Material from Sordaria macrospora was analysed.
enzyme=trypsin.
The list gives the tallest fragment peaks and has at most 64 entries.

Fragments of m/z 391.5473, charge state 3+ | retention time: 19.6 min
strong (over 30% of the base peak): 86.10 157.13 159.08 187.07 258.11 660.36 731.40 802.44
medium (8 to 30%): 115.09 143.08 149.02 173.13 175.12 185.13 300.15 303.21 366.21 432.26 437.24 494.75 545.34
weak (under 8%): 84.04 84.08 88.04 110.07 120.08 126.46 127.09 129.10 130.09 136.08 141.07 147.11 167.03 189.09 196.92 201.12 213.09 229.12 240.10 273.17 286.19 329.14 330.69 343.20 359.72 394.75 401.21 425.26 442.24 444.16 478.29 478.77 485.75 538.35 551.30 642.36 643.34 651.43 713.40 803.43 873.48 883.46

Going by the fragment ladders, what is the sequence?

The precursor appears at m/z 391.5473 with charge 3+; its neutral mass is 1171.620 Da.

y ions read from the C-terminal end; the starting point is water plus a proton (19.018):
y1 175.12: +156.10 = R
y2 303.21: +128.09 = K
y3 432.26: +129.05 = E
y4 545.34: +113.08 = L/I
y5 660.36: +115.02 = D
y6 731.40: +71.04 = A
y7 802.44: +71.04 = A
y8 873.48: +71.04 = A
Final y -> MH+: 299.15 = a gap that fits L/I + W (order open)

The b-ion series, read from the N-terminus, with a start of 1.007 (one proton):
b2 185.13: +184.12 = a gap that fits A + L/I (order open)
b3 300.15: +115.02 = D

The steps fix <gap 184.12>DAAADLEKR, where a mass stands for residues that they leave open. Any L could be I.

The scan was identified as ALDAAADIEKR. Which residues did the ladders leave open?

184.12: AL, 184.121 by calculation
The peptide's calculated mass is 1171.620 Da.

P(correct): 99%
Identified fragments:
- 157.13: a2
- 86.10: immonium L/I
- 802.44: y7
- 731.40: y6
- 660.36: y5
- 187.07: internal DA
- 159.08: internal DA-CO
- 258.11: internal DAA
- 545.34: y4
- 303.21: y2
- 185.13: b2
- 175.12: y1
- 366.21: y6^2
- 432.26: y3
- 494.75: y9^2
- 437.24: y8^2
- 143.08: internal AA
- 115.09: internal AA-CO
- 300.15: b3
- 330.69: y5^2
- 329.14: internal DAAA
- 229.12: internal LD
- 201.12: internal LD-CO
- 84.08: immonium K-NH3
- 643.34: y5-NH3
- 873.48: y8
- 485.75: y9-H2O^2
- 84.04: immonium E-H2O
- 273.17: y4^2
- 88.04: immonium D
- 286.19: y2-NH3
- 713.40: y6-H2O
- 551.30: y10^2
- 642.36: y5-H2O